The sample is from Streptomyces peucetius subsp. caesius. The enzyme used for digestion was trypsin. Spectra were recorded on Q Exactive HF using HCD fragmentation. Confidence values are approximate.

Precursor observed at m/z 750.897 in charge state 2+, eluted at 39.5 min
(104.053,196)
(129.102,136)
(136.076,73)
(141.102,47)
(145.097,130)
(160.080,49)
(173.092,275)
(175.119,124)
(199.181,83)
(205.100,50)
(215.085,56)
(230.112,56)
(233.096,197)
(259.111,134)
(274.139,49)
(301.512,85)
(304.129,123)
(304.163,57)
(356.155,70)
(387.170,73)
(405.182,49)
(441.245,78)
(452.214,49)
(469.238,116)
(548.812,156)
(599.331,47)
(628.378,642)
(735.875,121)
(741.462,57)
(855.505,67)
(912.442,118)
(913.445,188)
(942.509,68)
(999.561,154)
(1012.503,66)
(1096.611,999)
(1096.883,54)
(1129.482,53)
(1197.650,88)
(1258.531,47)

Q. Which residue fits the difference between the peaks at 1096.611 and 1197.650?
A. With a residue mass of 101.048, threonine (T) matches the gap of 101.039.

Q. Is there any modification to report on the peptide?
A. No reportable modification.

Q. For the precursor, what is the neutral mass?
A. Applying (m/z − 1.00728) × 2 yields 1499.779 Da.

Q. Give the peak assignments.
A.
- 1096.611: y11
- 628.378: y6
- 173.092: b2
- 233.096: int(MT)
- 104.053: immonium M
- 548.812: y11++
- 999.561: y10
- 145.097: a2
- 175.119: y1
- 304.129: b3
- 469.238: int(PGSNI)
- 1197.650: y12
- 387.170: b4-H2O
- 356.155: int(PGSN)
- 855.505: y8
- 741.462: y7
- 215.085: int(MT-H2O)
- 205.100: int(MT-CO)
- 405.182: b4
- 599.331: y12++

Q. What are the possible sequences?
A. TAMTPGSNIPLTAAR
Confidence: almost certain

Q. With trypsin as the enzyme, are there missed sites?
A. The peptide contains none.